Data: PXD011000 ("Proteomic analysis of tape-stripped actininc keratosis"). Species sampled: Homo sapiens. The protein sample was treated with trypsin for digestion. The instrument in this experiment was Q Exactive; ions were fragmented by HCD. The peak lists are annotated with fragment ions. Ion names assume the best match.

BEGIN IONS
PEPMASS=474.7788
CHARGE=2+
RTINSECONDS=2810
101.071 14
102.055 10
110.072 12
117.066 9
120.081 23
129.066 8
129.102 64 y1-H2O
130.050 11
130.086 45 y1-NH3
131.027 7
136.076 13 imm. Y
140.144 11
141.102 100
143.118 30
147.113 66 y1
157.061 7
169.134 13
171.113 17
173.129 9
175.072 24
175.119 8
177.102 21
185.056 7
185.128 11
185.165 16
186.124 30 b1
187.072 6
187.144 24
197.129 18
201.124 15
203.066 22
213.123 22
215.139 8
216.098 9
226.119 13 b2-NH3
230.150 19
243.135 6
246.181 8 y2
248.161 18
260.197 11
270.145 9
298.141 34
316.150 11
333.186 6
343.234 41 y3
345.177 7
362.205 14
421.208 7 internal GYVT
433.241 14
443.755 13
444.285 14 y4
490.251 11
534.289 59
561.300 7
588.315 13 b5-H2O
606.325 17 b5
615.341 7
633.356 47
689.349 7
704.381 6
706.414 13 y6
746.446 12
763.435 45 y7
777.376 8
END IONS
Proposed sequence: [Carbamidomethyl]-KGYVTPVK
Confidence: 85%
Elemental formula: C44H73N11O12
Theoretical neutral mass: 947.5440 Da
Matched intensity: 32%
Cleavages seen: 6 of 7
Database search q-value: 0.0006
Observed mass: 947.543 Da